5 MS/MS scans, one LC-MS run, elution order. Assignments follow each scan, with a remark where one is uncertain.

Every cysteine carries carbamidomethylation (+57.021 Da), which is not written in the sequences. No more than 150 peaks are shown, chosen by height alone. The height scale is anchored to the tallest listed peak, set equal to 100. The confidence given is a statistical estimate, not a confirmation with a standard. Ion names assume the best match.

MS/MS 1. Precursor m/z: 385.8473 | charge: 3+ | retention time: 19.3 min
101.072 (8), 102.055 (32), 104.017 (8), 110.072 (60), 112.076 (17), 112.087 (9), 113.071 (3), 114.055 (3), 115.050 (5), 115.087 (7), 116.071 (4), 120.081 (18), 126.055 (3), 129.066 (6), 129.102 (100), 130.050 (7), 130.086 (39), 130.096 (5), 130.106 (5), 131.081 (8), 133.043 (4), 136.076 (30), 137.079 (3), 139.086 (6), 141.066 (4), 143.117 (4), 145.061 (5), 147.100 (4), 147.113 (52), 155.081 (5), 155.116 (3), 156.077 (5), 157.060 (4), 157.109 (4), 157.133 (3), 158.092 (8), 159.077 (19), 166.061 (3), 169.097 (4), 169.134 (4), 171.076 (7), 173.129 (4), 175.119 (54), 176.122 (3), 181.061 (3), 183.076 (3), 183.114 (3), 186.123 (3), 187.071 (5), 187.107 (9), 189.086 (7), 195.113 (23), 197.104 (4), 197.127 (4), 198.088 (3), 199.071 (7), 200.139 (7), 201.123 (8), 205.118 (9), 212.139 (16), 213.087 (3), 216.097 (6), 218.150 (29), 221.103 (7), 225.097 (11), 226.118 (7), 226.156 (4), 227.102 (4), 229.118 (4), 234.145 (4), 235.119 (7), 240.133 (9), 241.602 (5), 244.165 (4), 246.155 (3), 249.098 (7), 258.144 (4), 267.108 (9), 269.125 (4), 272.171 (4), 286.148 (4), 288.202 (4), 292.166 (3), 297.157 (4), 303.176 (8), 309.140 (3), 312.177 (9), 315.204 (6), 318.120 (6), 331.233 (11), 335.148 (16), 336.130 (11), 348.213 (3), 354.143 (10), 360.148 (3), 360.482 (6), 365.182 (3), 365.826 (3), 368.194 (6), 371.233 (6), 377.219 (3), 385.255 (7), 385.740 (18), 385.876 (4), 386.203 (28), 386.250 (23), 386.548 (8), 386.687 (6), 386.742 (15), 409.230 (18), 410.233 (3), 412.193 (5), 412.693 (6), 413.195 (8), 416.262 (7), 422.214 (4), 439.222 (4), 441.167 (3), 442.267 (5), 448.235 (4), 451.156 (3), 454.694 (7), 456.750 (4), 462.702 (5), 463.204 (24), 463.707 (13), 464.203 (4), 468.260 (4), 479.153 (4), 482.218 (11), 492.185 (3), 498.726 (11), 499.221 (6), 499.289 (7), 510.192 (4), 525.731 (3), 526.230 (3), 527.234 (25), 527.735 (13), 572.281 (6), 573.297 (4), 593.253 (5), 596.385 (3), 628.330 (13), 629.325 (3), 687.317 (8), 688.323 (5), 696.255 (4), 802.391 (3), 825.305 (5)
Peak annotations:
* 147.113 = y1 +K
* 218.150 = y2 +A
* 331.233 = y3 +L
* 442.267 = y4 +E[Dehydrated]
* 499.289 = y5 +G
* 628.330 = y6 +E
* 802.391 = y8 +SS
* 354.143 = b3 +SEH
* 825.305 = b8
* 129.102 = y1-H2O
* 130.086 = y1-NH3
* 200.139 = y2-H2O
* 201.123 = y2-NH3
* 199.071 = b2-H2O
* 336.130 = b3-H2O
* 510.192 = b5-H2O
* 696.255 = b7-H2O
* 189.086 = a2
* 102.055 = imm. E
* 110.072 = imm. H
Ranked matches:
1) SEHSSEGE[Dehydrated]LAK (prob. 45%)
2) S[Dehydrated]EHSSEGELAK (prob. 10%)
3) SE[Dehydrated]HSSEGELAK (prob. 10%)
4) SEHSSE[Dehydrated]GELAK (prob. 10%)
The peaks do not settle the modification site.

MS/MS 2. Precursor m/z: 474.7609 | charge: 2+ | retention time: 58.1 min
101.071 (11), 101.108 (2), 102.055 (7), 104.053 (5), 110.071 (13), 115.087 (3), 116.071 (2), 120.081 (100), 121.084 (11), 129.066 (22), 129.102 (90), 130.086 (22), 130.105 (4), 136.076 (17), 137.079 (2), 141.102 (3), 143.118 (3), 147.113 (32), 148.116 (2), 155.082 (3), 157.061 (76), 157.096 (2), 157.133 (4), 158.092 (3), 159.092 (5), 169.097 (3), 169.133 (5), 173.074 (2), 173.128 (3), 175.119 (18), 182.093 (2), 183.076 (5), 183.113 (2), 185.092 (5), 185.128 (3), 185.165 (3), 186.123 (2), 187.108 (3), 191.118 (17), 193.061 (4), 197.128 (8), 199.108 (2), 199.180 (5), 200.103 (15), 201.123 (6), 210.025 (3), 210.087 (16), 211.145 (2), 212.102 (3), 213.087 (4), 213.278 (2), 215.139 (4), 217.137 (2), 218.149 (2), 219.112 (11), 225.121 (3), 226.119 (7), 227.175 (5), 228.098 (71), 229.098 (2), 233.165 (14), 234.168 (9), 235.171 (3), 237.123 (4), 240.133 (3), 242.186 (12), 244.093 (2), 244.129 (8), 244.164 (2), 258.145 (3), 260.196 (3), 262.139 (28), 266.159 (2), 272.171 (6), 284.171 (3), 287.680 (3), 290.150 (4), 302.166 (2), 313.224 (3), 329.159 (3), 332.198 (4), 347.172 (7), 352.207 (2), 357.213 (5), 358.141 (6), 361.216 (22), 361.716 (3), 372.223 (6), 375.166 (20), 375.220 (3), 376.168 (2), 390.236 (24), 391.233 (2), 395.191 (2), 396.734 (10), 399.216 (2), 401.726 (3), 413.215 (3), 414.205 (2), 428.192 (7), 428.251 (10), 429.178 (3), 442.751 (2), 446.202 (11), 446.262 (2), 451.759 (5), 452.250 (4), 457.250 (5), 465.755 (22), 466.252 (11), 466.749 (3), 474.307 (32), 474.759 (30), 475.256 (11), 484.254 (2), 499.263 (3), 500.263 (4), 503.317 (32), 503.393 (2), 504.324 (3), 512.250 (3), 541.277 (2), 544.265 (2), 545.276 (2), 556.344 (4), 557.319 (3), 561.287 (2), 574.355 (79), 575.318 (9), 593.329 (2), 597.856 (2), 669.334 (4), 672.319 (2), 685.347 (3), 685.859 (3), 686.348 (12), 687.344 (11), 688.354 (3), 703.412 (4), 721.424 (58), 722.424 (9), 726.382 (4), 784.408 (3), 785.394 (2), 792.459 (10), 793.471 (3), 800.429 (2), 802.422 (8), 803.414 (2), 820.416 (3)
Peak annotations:
* 147.113 = y1 +K
* 262.139 = y2 +D
* 390.236 = y3 +K
* 503.317 = y4 +L
* 574.355 = y5 +A
* 287.680 = y5++
* 721.424 = y6 +F
* 361.216 = y6++
* 792.459 = y7 +A
* 396.734 = y7++
* 157.061 = b1 +[Formyl]-Q
* 228.098 = b2 +A
* 375.166 = b3 +F
* 446.202 = b4 +A
* 129.102 = y1-H2O
* 130.086 = y1-NH3
* 244.129 = y2-H2O
* 372.223 = y3-H2O
* 556.344 = y5-H2O
* 703.412 = y6-H2O
* 352.207 = y6-H2O++
* 210.087 = b2-H2O
* 358.141 = b3-NH3
* 428.192 = b4-H2O
* 429.178 = b4-NH3
* 541.277 = b5-H2O
* 129.066 = a1
* 200.103 = a2
* 347.172 = a3
* 465.755 = prec-H2O++
* 474.759 = prec++
* 157.133 = int AL-CO
* 185.128 = int AL
* 191.118 = int AF-CO
* 219.112 = int AF
* 242.186 = int LK
* 290.150 = int AFA
* 313.224 = int ALK
* 332.198 = int FAL
* 357.213 = int LKD
* 428.251 = int ALKD
* 101.071 = imm. Q
* 101.108 = imm. K
* 120.081 = imm. F
* 121.084 = imm. F isotope
* 130.105 = y1-H2O isotope
* 148.116 = y1 isotope
* 229.098 = b2 isotope
* 361.716 = y6++ isotope
* 376.168 = b3 isotope
* 475.256 = prec++ isotope
* 504.324 = y4 isotope
* 722.424 = y6 isotope
Ranked matches:
1) [Formyl]-QAFALKDK (prob. 90%)
Chemical formula: C43H69N11O13
Error: -0.4 ppm
Bond coverage: 7 of 7

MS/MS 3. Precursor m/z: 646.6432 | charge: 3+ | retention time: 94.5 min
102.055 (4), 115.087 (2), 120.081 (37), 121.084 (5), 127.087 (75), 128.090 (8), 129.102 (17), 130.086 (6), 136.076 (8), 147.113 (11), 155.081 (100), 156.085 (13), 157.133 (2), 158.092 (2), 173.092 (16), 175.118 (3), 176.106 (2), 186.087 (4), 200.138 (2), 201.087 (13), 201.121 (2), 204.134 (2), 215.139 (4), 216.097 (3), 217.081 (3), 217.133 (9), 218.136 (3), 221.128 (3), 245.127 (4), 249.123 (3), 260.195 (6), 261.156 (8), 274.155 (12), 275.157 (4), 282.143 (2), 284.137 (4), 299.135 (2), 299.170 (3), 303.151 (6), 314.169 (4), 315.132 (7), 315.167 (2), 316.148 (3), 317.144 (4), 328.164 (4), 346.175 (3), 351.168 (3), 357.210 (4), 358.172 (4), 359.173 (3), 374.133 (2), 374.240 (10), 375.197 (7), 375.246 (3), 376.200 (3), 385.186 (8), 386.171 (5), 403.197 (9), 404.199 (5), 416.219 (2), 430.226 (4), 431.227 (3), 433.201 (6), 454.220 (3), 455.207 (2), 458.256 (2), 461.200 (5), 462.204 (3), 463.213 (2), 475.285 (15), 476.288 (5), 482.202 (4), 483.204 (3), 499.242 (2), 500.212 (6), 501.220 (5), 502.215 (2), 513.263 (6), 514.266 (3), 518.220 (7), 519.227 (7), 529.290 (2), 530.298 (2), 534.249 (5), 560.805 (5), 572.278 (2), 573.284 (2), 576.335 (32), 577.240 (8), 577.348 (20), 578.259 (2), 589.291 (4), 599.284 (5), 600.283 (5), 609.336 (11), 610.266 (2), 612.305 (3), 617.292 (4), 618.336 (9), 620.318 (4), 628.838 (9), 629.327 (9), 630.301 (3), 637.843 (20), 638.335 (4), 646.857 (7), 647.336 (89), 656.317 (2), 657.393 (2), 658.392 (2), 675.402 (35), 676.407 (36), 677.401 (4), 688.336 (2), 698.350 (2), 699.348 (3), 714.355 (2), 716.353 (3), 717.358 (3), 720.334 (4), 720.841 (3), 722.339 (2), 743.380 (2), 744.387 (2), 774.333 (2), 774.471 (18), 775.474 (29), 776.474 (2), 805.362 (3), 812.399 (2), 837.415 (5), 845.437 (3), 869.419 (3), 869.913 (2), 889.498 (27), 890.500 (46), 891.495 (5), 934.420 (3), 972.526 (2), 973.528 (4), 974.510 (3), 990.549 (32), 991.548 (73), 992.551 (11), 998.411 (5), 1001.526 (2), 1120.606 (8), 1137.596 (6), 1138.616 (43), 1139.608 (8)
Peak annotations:
* 147.113 = y1 +K
* 204.134 = y2 +G
* 351.168 = y3 +M[Oxidation]
* 998.411 = y8
* 720.334 = y12++
* 869.419 = y15++ +NAI
* 201.087 = b2 +AE
* 315.132 = b3 +N
* 386.171 = b4 +A
* 499.242 = b5 +I
* 812.399 = b8 +EAL
* 129.102 = y1-H2O
* 130.086 = y1-NH3
* 462.204 = y4-H2O
* 513.263 = y5-CH4SO
* 688.336 = y12-CH4SO++
* 837.415 = y15-CH4SO++
* 173.092 = a2
* 358.172 = a4
* 102.055 = imm. E
* 136.076 = imm. Y
* 514.266 = y5-CH4SO isotope
* 720.841 = y12++ isotope
Ranked matches:
1) AENAIEALKEYEPEM[Oxidation]GK (prob. 35%)

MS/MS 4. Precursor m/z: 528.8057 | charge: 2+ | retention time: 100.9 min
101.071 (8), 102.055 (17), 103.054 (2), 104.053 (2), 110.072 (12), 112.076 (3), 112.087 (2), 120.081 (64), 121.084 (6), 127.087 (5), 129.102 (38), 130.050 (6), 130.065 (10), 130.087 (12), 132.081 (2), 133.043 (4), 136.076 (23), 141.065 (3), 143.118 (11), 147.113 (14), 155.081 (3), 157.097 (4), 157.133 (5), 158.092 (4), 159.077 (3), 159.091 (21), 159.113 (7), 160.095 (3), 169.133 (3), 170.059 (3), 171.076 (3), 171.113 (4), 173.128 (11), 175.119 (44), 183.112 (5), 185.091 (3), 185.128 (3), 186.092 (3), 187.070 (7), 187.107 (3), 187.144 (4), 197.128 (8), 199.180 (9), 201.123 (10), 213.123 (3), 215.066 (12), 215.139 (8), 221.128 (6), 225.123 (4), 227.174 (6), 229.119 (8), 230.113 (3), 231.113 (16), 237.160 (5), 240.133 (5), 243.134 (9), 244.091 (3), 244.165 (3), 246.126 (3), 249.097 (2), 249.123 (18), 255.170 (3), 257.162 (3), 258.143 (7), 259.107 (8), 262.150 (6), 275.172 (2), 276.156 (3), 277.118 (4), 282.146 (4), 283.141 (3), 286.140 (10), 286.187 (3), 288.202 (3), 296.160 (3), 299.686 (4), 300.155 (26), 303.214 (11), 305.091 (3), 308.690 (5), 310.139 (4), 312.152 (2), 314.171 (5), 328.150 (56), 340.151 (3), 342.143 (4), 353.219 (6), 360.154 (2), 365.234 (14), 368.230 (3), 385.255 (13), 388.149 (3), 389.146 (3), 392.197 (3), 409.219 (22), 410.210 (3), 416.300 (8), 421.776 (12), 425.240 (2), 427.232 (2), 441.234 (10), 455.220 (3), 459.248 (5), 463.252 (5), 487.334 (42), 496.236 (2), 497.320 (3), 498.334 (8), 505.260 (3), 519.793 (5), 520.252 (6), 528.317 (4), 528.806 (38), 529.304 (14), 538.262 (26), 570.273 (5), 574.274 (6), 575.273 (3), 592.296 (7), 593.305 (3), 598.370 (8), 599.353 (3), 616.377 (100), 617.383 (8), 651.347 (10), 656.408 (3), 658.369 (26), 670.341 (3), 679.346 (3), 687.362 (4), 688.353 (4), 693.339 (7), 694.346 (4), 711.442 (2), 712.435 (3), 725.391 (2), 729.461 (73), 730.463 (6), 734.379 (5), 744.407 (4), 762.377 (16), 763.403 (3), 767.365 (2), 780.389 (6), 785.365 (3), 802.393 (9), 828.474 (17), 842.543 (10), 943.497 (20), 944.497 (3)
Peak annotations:
* 175.119 = y1 +R
* 303.214 = y2 +K
* 416.300 = y3 +I
* 487.334 = y4 +A
* 616.377 = y5 +E
* 308.690 = y5++
* 729.461 = y6 +L
* 365.234 = y6++
* 842.543 = y7 +L
* 421.776 = y7++
* 215.066 = b2 +[Formyl]-GE
* 328.150 = b3 +L
* 441.234 = b4 +L
* 570.273 = b5 +E
* 158.092 = y1-NH3
* 286.187 = y2-NH3
* 598.370 = y5-H2O
* 599.353 = y5-NH3
* 299.686 = y5-H2O++
* 712.435 = y6-NH3
* 310.139 = b3-H2O
* 187.070 = a2
* 300.155 = a3
* 528.806 = prec++
* 296.160 = int LEA-H2O
* 314.171 = int LEA
* 102.055 = imm. E
* 112.087 = imm. R-NH3
* 529.304 = prec++ isotope
* 617.383 = y5 isotope
* 730.463 = y6 isotope
Ranked matches:
1) [Formyl]-GELLEAIKR (prob. 85%)
Chemical formula: C46H81N13O15
Error: -0.6 ppm
Bond coverage: 7 of 8

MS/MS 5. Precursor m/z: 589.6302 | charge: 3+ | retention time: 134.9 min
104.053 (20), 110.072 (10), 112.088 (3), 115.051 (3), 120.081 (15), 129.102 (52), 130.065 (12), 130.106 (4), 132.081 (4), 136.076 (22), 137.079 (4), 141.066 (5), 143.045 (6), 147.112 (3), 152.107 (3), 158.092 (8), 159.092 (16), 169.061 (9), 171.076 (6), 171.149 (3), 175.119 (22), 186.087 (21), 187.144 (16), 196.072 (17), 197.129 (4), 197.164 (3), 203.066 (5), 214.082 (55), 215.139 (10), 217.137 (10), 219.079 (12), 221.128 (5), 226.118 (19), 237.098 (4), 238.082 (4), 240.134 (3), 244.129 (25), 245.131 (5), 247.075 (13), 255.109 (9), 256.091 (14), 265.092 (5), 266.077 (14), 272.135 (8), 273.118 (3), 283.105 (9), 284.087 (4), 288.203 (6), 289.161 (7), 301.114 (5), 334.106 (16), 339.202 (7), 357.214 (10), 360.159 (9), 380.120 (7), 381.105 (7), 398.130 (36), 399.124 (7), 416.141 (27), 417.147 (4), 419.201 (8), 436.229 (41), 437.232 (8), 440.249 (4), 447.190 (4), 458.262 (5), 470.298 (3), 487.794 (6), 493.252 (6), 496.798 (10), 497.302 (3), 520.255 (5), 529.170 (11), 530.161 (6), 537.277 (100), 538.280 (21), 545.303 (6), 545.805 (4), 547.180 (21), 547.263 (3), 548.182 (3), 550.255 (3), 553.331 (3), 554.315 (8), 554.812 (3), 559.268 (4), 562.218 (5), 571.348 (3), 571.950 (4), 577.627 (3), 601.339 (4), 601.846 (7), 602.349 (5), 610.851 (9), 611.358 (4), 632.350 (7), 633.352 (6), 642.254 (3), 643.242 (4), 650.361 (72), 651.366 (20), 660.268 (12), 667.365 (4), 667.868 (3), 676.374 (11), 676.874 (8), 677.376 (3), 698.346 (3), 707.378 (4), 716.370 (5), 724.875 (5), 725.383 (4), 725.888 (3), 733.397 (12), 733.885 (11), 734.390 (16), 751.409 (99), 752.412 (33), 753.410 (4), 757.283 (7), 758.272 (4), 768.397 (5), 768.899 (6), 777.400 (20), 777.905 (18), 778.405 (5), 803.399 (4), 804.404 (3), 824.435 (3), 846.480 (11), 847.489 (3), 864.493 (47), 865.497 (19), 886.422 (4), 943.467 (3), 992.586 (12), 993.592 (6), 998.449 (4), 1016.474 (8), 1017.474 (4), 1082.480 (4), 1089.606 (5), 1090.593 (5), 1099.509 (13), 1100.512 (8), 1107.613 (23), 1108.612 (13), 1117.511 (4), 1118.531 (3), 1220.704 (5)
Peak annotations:
* 175.119 = y1 +R
* 289.161 = y2 +N
* 436.229 = y3 +F
* 537.277 = y4 +T
* 650.361 = y5 +L
* 751.409 = y6 +T
* 864.493 = y7 +L
* 992.586 = y8 +K
* 496.798 = y8++
* 1107.613 = y9 +D
* 554.315 = y9++
* 1220.704 = y10 +I
* 610.851 = y10++
* 676.374 = y11++ +M
* 733.885 = y12++ +D
* 777.400 = y13++ +S
* 143.045 = b1 +[Formyl]-N
* 214.082 = b2 +A
* 301.114 = b3 +S
* 416.141 = b4 +D
* 547.180 = b5 +M
* 660.268 = b6 +I
* 1016.474 = b9 +DKL
* 1117.511 = b10 +T
* 559.268 = b10++
* 158.092 = y1-NH3
* 272.135 = y2-NH3
* 419.201 = y3-NH3
* 520.255 = y4-NH3
* 632.350 = y5-H2O
* 733.397 = y6-H2O
* 734.390 = y6-NH3
* 846.480 = y7-H2O
* 487.794 = y8-H2O++
* 1089.606 = y9-H2O
* 1090.593 = y9-NH3
* 545.303 = y9-H2O++
* 601.846 = y10-H2O++
* 667.365 = y11-H2O++
* 724.875 = y12-H2O++
* 768.397 = y13-H2O++
* 196.072 = b2-H2O
* 283.105 = b3-H2O
* 284.087 = b3-NH3
* 398.130 = b4-H2O
* 529.170 = b5-H2O
* 642.254 = b6-H2O
* 643.242 = b6-NH3
* 757.283 = b7-H2O
* 758.272 = b7-NH3
* 1099.509 = b10-H2O
* 550.255 = b10-H2O++
* 115.051 = a1
* 186.087 = a2
* 273.118 = a3
* 187.144 = int LT-CO
* 197.129 = int LT-H2O
* 203.066 = int SD
* 215.139 = int LT
* 217.137 = int MI-CO
* 219.079 = int DM-CO
* 244.129 = int DK
* 245.131 = int MI
* 247.075 = int DM
* 334.106 = int SDM
* 357.214 = int IDK
* 360.159 = int DMI
* 447.190 = int SDMI
* 458.262 = int DKLT
* 470.298 = int IDKL
* 104.053 = imm. M
* 112.088 = imm. R-NH3
* 120.081 = imm. F
* 417.147 = b4 isotope
* 437.232 = y3 isotope
* 497.302 = y8++ isotope
* 538.280 = y4 isotope
* 545.805 = y9-H2O++ isotope
* 548.182 = b5 isotope
* 554.812 = y9++ isotope
* 602.349 = y10-H2O++ isotope
* 633.352 = y5-H2O isotope
* 651.366 = y5 isotope
* 667.868 = y11-H2O++ isotope
* 676.874 = y11++ isotope
* 677.376 = y11++ 2nd isotope
* 752.412 = y6 isotope
* 753.410 = y6 2nd isotope
* 768.899 = y13-H2O++ isotope
* 777.905 = y13++ isotope
* 778.405 = y13++ 2nd isotope
* 847.489 = y7-H2O isotope
* 865.497 = y7 isotope
* 993.592 = y8 isotope
* 1017.474 = b9 isotope
* 1100.512 = b10-H2O isotope
* 1108.612 = y9 isotope
Ranked matches:
1) [Formyl]-NASDMIDKLTLTFNR (prob. 85%)
Chemical formula: C75H123N21O26S
Error: +1.1 ppm
Bond coverage: 14 of 14

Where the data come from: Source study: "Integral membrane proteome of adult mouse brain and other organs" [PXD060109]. Biological source: Mus musculus. The sample: genotype: wild type; material: skeletal muscle; extract: integral membrane fraction (carbonate-extracted); time: adult. The digestion used trypsin.